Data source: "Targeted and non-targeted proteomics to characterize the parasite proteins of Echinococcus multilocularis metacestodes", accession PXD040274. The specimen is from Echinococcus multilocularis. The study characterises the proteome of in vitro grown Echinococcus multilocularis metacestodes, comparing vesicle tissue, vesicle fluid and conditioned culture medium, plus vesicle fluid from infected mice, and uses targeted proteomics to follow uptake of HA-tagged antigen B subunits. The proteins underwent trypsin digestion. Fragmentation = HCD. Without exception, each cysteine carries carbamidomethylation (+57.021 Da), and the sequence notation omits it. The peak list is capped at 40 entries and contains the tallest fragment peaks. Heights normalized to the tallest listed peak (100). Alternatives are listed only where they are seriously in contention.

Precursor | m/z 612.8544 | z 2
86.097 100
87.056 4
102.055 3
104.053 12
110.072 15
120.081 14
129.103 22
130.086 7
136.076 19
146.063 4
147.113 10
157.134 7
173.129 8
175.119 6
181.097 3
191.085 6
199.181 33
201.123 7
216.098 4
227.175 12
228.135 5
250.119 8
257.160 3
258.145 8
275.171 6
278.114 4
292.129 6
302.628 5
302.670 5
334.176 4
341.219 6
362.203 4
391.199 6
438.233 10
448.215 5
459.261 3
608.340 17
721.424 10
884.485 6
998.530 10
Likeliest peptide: ILNYLGLYQK
Posterior probability: 0.99
Runners-up: none in contention
Monoisotopic mass: 1223.6914 Da
Explained intensity: 74%
Bonds covered: 7 of 9
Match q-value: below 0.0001
Taxon: Echinococcus multilocularis
Order taken from the database: G6-L7
Peak identities:
mz,ion
86.097,L/I immonium
199.181,a2
129.103,y1-H2O
136.076,Y immonium
608.340,y5
227.175,b2
721.424,y6
438.233,y3
147.113,y1
998.530,y8
250.119,internal NY-CO
258.145,y2-NH3
130.086,y1-NH3
391.199,internal LNY
884.485,y7
275.171,y2
292.129,internal YQ
341.219,b3
228.135,internal LN
278.114,internal NY
334.176,internal YLG
87.056,N immonium
257.160,y2-H2O